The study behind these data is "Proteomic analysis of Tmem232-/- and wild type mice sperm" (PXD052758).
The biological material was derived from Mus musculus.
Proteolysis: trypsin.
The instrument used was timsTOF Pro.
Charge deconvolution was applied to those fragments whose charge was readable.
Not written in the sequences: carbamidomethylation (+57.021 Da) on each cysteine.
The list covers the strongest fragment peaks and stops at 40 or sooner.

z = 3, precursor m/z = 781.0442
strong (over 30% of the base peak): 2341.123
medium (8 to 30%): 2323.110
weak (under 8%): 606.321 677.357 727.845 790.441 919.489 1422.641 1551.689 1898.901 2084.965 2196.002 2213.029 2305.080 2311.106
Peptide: KQADLEKEELAEELASSLSGR + a calcium ion in place of two protons (+37.947 Da) (site open) 40%
Precursor neutral mass: 2340.111 Da
Annotated peaks: y6 606.321, y7 677.357, y8 790.441, y9 919.489, b12 1422.641, b13 1551.689, y17 1898.901, y19 2084.965, y20-NH3 2196.002, y20 2213.029, parent 2341.123